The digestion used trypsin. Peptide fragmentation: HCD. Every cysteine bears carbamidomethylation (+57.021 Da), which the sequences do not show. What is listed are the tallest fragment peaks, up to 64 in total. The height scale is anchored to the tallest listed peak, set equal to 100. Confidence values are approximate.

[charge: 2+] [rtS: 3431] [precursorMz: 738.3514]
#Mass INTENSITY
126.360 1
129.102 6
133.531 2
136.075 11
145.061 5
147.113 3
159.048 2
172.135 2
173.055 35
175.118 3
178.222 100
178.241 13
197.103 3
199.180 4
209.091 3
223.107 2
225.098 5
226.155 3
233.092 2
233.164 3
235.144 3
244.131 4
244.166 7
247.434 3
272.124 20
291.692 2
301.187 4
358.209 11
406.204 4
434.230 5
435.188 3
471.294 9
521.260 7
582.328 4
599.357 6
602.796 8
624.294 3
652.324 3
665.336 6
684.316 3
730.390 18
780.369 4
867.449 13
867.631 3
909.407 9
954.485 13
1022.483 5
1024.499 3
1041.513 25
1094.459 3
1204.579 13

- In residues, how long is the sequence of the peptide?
  13 residues in total.

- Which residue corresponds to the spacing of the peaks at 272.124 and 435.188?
  A gap of 163.064 fits tyrosine (Y), residue mass 163.063.

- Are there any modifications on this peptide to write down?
  Yes; carbamylation on the N-terminus.

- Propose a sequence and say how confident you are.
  {"(+43.01)-EVYSSHMQLGGPK": "90%"}

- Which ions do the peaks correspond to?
  147.113 [y1] | 244.166 [y2] | 301.187 [y3] | 358.209 [y4] | 471.294 [y5] | 599.357 [y6] | 730.390 [y7] | 867.449 [y8] | 434.230 [y8²⁺] | 954.485 [y9] | 1041.513 [y10] | 521.260 [y10²⁺] | 1204.579 [y11] | 602.796 [y11²⁺] | 652.324 [y12²⁺] | 173.055 [b1] | 272.124 [b2] | 435.188 [b3] | 129.102 [y1-H2O] | 226.155 [y2-H2O] | 582.328 [y6-NH3] | 1024.499 [y10-NH3] | 145.061 [a1] | 244.131 [a2] | 197.103 [internal SH-CO] | 225.098 [internal SH] | 136.075 [imm Y]

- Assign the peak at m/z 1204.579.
  At m/z 1204.579: y11, corresponding to the last 11 residues (YSSHMQLGGPK), charge 1+.

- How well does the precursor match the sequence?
  Computed m/z 738.3510, giving +0.5 ppm error.

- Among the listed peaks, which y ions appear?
  y1, y2, y3, y4, y5, y6, y7, y8, y9, y10, y11 and y12.

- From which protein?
  Acetyl-CoA carboxylase 1 (ACC1, Q38970), residues 1778 to 1790 (not unique: other genes encoding it, 8).